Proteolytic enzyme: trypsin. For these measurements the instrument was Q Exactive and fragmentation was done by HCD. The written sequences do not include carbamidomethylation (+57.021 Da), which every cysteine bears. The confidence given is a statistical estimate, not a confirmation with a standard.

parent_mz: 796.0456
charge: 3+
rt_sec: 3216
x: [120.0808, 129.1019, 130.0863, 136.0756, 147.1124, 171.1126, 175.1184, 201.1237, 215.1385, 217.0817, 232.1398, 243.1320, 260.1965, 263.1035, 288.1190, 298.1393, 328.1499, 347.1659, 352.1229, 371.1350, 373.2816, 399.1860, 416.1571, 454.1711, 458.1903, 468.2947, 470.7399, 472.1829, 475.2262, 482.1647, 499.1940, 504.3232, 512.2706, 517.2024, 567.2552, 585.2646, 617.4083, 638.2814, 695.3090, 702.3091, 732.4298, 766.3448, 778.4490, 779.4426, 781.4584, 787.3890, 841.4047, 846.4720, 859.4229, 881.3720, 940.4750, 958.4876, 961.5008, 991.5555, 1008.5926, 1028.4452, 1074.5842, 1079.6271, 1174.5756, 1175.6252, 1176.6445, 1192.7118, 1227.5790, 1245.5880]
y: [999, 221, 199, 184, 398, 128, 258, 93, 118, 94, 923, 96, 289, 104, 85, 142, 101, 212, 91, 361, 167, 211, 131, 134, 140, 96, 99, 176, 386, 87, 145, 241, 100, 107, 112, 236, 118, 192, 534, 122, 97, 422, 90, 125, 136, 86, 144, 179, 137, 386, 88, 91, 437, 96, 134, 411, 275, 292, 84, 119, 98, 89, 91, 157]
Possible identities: {"TGLTQQETVTDAIFDAGYGAN[+0.9840]GR": "98%"}
Modified residues: deamidation on N21; Formula: C101H156N28O39; Intensity explained: 50%; Order taken from the database: T1-T8, T10-D11, G19-A20
Marked peaks: 120.0808 (immonium F); 232.1398 (y2); 695.3090 (y7); 766.3448 (y8); 1028.4452 (y10); 881.3720 (y9); 475.2262 (y5); 175.1184 (y1); 347.1659 (y3); 638.2814 (y6); 136.0756 (immonium Y); 1245.5880 (b12); 841.4047 (b8-H2O); 458.1903 (y5-NH3); 859.4229 (b8); 171.1126 (int. GL); 215.1385 (int. LT); 263.1035 (int. FD); 217.0817 (int. TD); 201.1237 (int. TV); 1227.5790 (b12-H2O); 958.4876 (b9); 940.4750 (b9-H2O); 288.1190 (int. TDA); 1174.5756 (b11)